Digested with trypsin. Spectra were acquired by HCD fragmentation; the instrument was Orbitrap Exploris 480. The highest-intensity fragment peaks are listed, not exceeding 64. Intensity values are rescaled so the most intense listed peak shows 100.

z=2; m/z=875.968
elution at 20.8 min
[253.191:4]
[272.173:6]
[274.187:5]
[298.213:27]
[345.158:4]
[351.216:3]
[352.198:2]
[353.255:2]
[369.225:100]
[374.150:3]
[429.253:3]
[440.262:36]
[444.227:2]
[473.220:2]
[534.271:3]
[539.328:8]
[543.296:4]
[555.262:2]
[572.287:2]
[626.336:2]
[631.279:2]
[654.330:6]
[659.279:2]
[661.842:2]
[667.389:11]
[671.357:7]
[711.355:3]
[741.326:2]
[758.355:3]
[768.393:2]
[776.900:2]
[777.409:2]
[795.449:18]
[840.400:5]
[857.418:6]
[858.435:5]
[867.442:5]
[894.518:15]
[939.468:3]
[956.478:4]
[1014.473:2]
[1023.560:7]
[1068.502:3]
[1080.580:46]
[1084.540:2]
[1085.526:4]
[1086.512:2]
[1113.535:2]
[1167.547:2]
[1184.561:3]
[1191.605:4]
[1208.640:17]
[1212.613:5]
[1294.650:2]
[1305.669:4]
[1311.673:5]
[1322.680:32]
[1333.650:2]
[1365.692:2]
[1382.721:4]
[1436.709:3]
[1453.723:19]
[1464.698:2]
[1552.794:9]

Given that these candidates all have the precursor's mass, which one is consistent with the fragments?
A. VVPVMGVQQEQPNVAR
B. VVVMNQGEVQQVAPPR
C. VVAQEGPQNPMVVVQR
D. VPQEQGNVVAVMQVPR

The answer is B. Counting the matched b and y ions gives 2 for A, 24 for B, 2 for C and 1 for D.

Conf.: 99%
Fragment assignments:
y_2: 272.173
b_3: 298.213
VMN internal: 345.158
y_3-H2O: 351.216
y_3-NH3: 352.198
y_3: 369.225
MNQ internal: 374.150
b_4: 429.253
y_4: 440.262
VVMN internal: 444.227
VMNQ internal: 473.220
y_5: 539.328
b_5: 543.296
b_6-NH3: 654.330
y_12++: 661.842
y_6: 667.389
b_6: 671.357
b_7-NH3: 711.355
y_14-NH3++: 768.393
y_14++: 776.900
y_14++ isotope: 777.409
y_7: 795.449
b_8-NH3: 840.400
b_8: 857.418
y_8: 894.518
b_9-NH3: 939.468
y_9: 1023.560
y_10: 1080.580
b_10: 1084.540
y_11-NH3: 1191.605
y_11: 1208.640
b_11: 1212.613
b_12-NH3: 1294.650
b_12: 1311.673
y_12: 1322.680
b_13-NH3: 1365.692
b_13: 1382.721
y_13-NH3: 1436.709
y_13: 1453.723
y_14: 1552.794